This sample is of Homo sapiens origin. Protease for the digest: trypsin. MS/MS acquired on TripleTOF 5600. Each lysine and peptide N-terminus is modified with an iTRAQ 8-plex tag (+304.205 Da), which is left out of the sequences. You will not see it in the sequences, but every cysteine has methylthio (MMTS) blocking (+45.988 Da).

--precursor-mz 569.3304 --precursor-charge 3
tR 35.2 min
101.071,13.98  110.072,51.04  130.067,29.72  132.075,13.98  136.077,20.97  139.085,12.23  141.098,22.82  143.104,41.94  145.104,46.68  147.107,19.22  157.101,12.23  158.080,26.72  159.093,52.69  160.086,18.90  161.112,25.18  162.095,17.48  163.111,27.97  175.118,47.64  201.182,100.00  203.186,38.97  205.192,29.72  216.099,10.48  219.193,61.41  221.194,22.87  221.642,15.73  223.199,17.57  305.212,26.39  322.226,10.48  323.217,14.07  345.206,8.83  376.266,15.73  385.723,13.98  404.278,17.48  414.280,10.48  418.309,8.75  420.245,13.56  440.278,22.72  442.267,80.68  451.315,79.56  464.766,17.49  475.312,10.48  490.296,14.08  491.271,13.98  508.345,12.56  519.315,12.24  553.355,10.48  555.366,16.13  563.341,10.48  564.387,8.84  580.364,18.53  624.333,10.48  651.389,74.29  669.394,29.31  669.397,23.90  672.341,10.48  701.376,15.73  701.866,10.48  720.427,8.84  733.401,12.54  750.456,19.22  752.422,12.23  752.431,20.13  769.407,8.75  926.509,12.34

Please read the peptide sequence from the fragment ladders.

Neutral mass 1704.969 Da (precursor m/z 569.3304, 3+).

y-ion series, C-terminus onward, starting at 19.018 (water plus a proton):
y1 451.315: +432.297 = K(+304.21)
y2 580.364: +129.049 = E
y3 651.389: +71.025 = A
y4 750.456: +99.067 = V
Spacing between the final y ion and MH+: 955.52 = a gap (residues unknown)

The b-ion series, read from the N-terminus, with a start of 1.007 (one proton):
b1 442.267: +441.260 = H with the terminal +304.21
b2 555.366: +113.099 = L/I
b3 669.397: +114.031 = N

Given the precursor mass, the b ion at 669.397 and the y ion at 750.456 break bonds that are 287.13 apart: a gap that could be M + R, or T + W

Sequence with mass gaps: HLN<287.13>VAEK. L = Leu or Ile.

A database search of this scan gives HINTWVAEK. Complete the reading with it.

287.13 = TW (calculated 287.127)
The whole peptide comes to 1704.977 Da, against 1704.969 measured.

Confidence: 0.99
Peak labels: 110.072 -> Imm-H, 159.093 -> Imm-W, 221.642 -> b1++, 305.212 -> cleaved tag, 385.723 -> b4++, 414.280 -> a1+, 442.267 -> b1+, 451.315 -> y1+, 555.366 -> b2+, 563.341 -> y2-NH3+, 580.364 -> y2+, 651.389 -> y3+, 669.397 -> b3+, 750.456 -> y4+, 752.431 -> b4-H2O+